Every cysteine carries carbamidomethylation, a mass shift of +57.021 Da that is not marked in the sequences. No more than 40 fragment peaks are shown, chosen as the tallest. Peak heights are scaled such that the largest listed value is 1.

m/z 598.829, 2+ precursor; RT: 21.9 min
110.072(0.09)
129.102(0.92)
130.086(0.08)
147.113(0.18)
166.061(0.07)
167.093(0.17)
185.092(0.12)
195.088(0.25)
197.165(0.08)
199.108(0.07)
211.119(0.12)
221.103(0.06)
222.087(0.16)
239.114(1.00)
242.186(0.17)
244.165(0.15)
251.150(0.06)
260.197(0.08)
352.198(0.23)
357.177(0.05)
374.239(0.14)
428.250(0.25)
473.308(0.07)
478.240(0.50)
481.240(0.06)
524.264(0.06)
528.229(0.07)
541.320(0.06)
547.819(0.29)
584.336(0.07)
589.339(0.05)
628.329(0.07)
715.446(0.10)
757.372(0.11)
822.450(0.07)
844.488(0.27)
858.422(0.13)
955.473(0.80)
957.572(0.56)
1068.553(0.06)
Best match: KLPTEAEPSPK - 0.99
Modifications: none | Elemental formula: C53H89N13O18 | Calculated monoisotopic mass: 1195.6449 Da | Share of listed intensity explained: 44% | Backbone bonds with an ion: 8 of 10 | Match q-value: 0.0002 | Taxon: Phaffia rhodozyma | Measured neutral mass: 1195.643 Da
Explained peaks: y1-H2O 129.10, y1-NH3 130.09, y1 147.11, b2 242.19, y2 244.17, y4 428.25, y9²⁺ 478.24, int(PTEAE) 528.23, y6 628.33, y7 757.37, y8 858.42, y9 955.47, y10 1068.55

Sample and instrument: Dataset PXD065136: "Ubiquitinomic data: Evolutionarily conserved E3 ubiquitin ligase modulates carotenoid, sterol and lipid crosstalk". The sample was taken from Phaffia rhodozyma. Sample details: strain: CBS 6938; genotype: wild type; material: cells; time: 12 h culture; extract: K-ε-GG ubiquitin remnant peptide enrichment. Peptides were produced with trypsin as the protease. Spectra were recorded on Q Exactive HF-X using HCD fragmentation.